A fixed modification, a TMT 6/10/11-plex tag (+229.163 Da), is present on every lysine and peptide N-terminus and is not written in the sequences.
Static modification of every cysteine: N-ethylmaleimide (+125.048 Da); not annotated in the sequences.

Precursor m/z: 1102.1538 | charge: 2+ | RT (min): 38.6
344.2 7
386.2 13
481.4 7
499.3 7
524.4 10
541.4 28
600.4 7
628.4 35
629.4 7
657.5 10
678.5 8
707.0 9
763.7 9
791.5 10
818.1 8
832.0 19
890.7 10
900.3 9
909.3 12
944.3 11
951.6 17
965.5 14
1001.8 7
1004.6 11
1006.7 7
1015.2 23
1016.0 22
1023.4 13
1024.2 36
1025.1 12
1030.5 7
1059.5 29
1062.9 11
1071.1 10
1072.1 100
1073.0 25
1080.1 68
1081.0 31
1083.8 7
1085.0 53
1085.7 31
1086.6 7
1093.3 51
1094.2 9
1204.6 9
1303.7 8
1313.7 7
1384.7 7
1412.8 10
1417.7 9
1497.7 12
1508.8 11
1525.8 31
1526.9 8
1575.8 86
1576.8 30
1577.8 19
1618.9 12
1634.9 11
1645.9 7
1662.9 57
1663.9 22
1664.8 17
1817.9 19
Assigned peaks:
541.4: y5
791.5: y7
890.7: y8
1004.6: y9
1204.6: y11
1303.7: y12
1417.7: y13
1575.8: y15
1817.9: y17
386.2: b1
499.3: b2
628.4: b3
1313.7: b10
1412.8: b11
707.0: b11(2+)
1525.8: b12
1662.9: b13
832.0: b13(2+)
965.5: b16(2+)
1015.2: b17(2+)
481.4: b2-18
1508.8: b12-17
1645.9: b13-17
1384.7: a11
1634.9: a13
1093.3: parent-18(2+)
629.4: b3 isotope
1526.9: b12 isotope
1576.8: y15 isotope
1663.9: b13 isotope
First choice: RLEGTNVTVNVLHPGIVR [0.99]
Modifications: only the fixed ones
Formula: C94[13C]4H168N29[15N]O27
Calculated mass: 2202.2800 Da
Mass error: +5.9 ppm
Bond coverage: 13 of 17
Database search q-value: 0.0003
From protein: Retinol dehydrogenase 14 (Rdh14, Q9ERI6)
Species: Mus musculus

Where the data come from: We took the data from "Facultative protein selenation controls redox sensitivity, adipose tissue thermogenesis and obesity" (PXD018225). Organism of origin: Mus musculus. Digestion of the proteins employed trypsin. Fragmentation: CID; instrument: LTQ Orbitrap Velos. Fragment masses are of low resolution, good to about 0.5 m/z.